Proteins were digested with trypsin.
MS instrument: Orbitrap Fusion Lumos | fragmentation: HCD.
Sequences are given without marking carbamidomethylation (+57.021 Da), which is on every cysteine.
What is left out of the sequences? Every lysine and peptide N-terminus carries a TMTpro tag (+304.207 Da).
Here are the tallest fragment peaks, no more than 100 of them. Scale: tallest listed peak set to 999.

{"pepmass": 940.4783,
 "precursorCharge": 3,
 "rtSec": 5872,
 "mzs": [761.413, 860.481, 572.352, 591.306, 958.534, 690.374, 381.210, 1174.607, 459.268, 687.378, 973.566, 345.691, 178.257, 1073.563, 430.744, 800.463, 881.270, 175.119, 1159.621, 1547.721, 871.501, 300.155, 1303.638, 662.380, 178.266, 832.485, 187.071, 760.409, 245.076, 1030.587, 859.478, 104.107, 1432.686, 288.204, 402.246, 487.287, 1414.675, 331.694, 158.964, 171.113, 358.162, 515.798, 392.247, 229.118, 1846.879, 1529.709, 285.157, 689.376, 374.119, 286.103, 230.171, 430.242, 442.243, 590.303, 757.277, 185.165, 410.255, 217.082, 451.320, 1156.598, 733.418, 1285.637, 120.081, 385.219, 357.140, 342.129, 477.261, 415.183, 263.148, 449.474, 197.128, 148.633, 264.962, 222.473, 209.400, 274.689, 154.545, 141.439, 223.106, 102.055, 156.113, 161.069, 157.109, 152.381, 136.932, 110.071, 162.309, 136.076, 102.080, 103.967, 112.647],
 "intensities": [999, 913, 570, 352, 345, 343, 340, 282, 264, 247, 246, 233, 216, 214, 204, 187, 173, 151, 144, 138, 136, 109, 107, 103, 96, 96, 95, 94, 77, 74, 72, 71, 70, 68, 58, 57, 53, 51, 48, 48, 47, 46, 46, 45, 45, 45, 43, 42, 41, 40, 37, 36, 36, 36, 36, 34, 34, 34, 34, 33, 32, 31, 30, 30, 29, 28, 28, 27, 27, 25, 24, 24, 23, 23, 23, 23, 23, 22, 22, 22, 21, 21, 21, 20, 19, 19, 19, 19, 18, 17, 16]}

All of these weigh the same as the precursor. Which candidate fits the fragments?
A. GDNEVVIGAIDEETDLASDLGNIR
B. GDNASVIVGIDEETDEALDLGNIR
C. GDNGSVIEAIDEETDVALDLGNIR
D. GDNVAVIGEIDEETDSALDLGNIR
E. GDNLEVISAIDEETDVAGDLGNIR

D, which is GDNVAVIGEIDEETDSALDLGNIR.

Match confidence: very strong
Labelled peaks: 102.055 = E immonium, 157.109 = y1-H2O, 171.113 = internal VA, 175.119 = y1, 187.071 = internal GE, 217.082 = internal TD, 229.118 = internal ID, 245.076 = internal DE, 285.157 = internal NVA, 288.204 = y2, 300.155 = internal IGE, 358.162 = internal EID, 374.119 = internal DEE, 385.219 = y3-NH3, 402.246 = y3, 415.183 = internal GEID, 442.243 = y4-NH3, 459.268 = y4, 477.261 = b2, 572.352 = y5, 591.306 = b3, 662.380 = a4, 687.378 = y6, 690.374 = b4, 733.418 = a5, 761.413 = b5, 800.463 = y7, 832.485 = a6, 860.481 = b6, 871.501 = y8, 958.534 = y9, 973.566 = b7, 1030.587 = b8, 1073.563 = y10, 1156.598 = y11-H2O, 1159.621 = b9, 1174.607 = y11, 1285.637 = y12-H2O, 1414.675 = y13-H2O, 1432.686 = y13, 1529.709 = y14-H2O, 1547.721 = y14, 1846.879 = y17